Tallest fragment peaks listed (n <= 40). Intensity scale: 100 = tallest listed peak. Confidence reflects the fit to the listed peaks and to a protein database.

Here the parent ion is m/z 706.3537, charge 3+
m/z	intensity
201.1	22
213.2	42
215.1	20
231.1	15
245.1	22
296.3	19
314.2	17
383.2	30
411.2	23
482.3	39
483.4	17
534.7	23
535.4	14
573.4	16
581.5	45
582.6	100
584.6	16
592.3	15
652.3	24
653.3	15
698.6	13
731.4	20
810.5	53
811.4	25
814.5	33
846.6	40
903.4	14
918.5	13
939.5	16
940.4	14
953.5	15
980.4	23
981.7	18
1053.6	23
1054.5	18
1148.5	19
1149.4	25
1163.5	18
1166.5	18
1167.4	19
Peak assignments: y3 +HVR 411.2, y4 +A 482.3, y5 +V 581.5, y6 +A 652.3, y8 +GT 810.5, y9 +E 939.5, y10 +N 1053.6, b2 +VL 213.2, b3 +T 314.2, b3-H2O 296.3, y8 M+1 811.4, y10 M+1 1054.5
Peptide candidates:
  VLTLTEEDYNEGTAVAHVR: almost certain, 99%
Modified residues: none | Formula: C91H145N25O33 | Calculated monoisotopic mass: 2116.0437 Da | Precursor error: -2.1 ppm | Matched intensity: 35% | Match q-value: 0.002 | Neutral mass: 2116.039 Da

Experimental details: Organism(s): Arabidopsis thaliana. Sample details: genotype: DCS6 overexpression (YFP tag); treatment: immunoprecipitation bait DCS6 (YFP tag). The digest was prepared with trypsin. Run on Orbitrap Fusion, fragmented with HCD. MS2 resolution: low (0.5 m/z tolerance).